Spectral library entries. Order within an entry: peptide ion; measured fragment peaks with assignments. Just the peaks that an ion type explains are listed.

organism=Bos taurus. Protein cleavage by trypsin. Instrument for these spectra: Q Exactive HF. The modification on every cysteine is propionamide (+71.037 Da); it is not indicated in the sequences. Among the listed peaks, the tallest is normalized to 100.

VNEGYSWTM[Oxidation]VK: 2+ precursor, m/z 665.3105
m/z 129.102 intensidad 49 y1-H2O
m/z 136.076 intensidad 48 Imm-Y
m/z 147.113 intensidad 60 y1
m/z 197.094 intensidad 48 b2-NH3
m/z 214.118 intensidad 100 b2
m/z 301.114 intensidad 41 internal-NEG
m/z 326.137 intensidad 35 b3-NH3
m/z 343.160 intensidad 28 b3
m/z 494.261 intensidad 52 y4
m/z 680.347 intensidad 44 y5
m/z 703.375 intensidad 55 y6-CH4SO
m/z 767.371 intensidad 77 y6
m/z 930.442 intensidad 52 y7
m/z 987.468 intensidad 58 y8
Chance of being right: 0.99

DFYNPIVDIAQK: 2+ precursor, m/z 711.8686
m/z 120.081 intensidad 36 Imm-F
m/z 136.076 intensidad 100 Imm-Y
m/z 147.113 intensidad 18 y1
m/z 183.150 intensidad 22 internal-PI-CO
m/z 211.144 intensidad 15 internal-PI
m/z 235.108 intensidad 55 a2
m/z 263.103 intensidad 36 b2
m/z 278.113 intensidad 14 internal-YN
m/z 346.203 intensidad 14 y3
m/z 425.241 intensidad 21 internal-PIVD
m/z 442.268 intensidad 25 y8^2
m/z 459.293 intensidad 14 y4
m/z 574.321 intensidad 19 y5
m/z 673.386 intensidad 12 y6
m/z 883.523 intensidad 83 y8
Chance of being right: 0.99

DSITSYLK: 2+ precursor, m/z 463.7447
m/z 74.061 intensidad 3 Imm-T
m/z 84.081 intensidad 9 Imm-K-NH3
m/z 86.097 intensidad 100 Imm-L/I
m/z 88.040 intensidad 9 a1
m/z 129.102 intensidad 17 y1-H2O
m/z 130.086 intensidad 6 y1-NH3
m/z 136.076 intensidad 8 Imm-Y
m/z 147.112 intensidad 16 y1
m/z 173.129 intensidad 7 internal-SI-CO
m/z 175.071 intensidad 24 a2
m/z 185.055 intensidad 4 b2-H2O
m/z 187.144 intensidad 3 internal-IT-CO
m/z 201.124 intensidad 3 internal-SI
m/z 203.066 intensidad 14 b2
m/z 215.138 intensidad 4 internal-IT
m/z 242.185 intensidad 2 y2-H2O
m/z 251.102 intensidad 2 internal-SY
m/z 260.198 intensidad 10 y2
m/z 298.140 intensidad 6 b3-H2O
m/z 334.140 intensidad 7 internal-TSY-H2O
m/z 352.150 intensidad 8 internal-TSY
m/z 423.259 intensidad 3 y3
m/z 510.295 intensidad 12 y4
m/z 593.324 intensidad 2 y5-H2O
m/z 611.340 intensidad 33 y5
m/z 724.424 intensidad 9 y6
Chance of being right: 0.99

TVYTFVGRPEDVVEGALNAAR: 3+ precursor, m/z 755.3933
m/z 173.128 intensidad 94 a2
m/z 175.118 intensidad 9 y1
m/z 201.123 intensidad 44 b2
m/z 229.118 intensidad 3 internal-VE
m/z 237.123 intensidad 7 internal-YT-CO
m/z 247.107 intensidad 4 internal-YT-H2O
m/z 265.118 intensidad 10 internal-YT
m/z 317.192 intensidad 4 y3
m/z 364.186 intensidad 8 b3
m/z 414.212 intensidad 3 y4-NH3
m/z 431.233 intensidad 13 y4
m/z 447.223 intensidad 4 b4-H2O
m/z 465.235 intensidad 4 b4
m/z 544.320 intensidad 12 y5
m/z 594.290 intensidad 4 b5-H2O
m/z 615.356 intensidad 5 y6
m/z 672.377 intensidad 42 y7
m/z 748.888 intensidad 5 y14^2
m/z 777.404 intensidad 32 y15^2
m/z 801.417 intensidad 39 y8
m/z 826.938 intensidad 31 y16^2
m/z 942.476 intensidad 3 y18-NH3^2
m/z 950.996 intensidad 50 y18^2
m/z 999.555 intensidad 11 y10
m/z 1023.518 intensidad 8 y19-H2O^2
m/z 1024.023 intensidad 14 y19-NH3^2
m/z 1032.526 intensidad 100 y19^2
m/z 1114.586 intensidad 4 y11
m/z 1150.597 intensidad 15 b10
m/z 1265.614 intensidad 10 b11
m/z 1364.681 intensidad 7 b12
m/z 1463.759 intensidad 3 b13
Chance of being right: 0.99

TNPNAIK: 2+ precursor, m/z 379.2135
m/z 70.066 intensidad 12 Imm-P
m/z 74.061 intensidad 100 a1
m/z 84.081 intensidad 23 Imm-K-NH3
m/z 86.097 intensidad 42 Imm-L/I
m/z 87.056 intensidad 7 Imm-N
m/z 129.102 intensidad 34 y1-H2O
m/z 130.086 intensidad 25 y1-NH3
m/z 147.113 intensidad 46 y1
m/z 184.109 intensidad 2 internal-NP-CO
m/z 188.103 intensidad 12 a2
m/z 198.087 intensidad 11 b2-H2O
m/z 199.072 intensidad 22 b2-NH3
m/z 212.103 intensidad 12 internal-NP
m/z 216.098 intensidad 59 b2
m/z 260.197 intensidad 11 y2
m/z 271.669 intensidad 21 y5^2
m/z 283.140 intensidad 52 internal-PNA
m/z 331.232 intensidad 12 y3
m/z 396.224 intensidad 22 internal-PNAI
m/z 428.250 intensidad 3 y4-NH3
m/z 445.279 intensidad 11 y4
m/z 525.308 intensidad 3 y5-NH3
m/z 542.329 intensidad 93 y5
m/z 656.371 intensidad 4 y6
Chance of being right: 0.99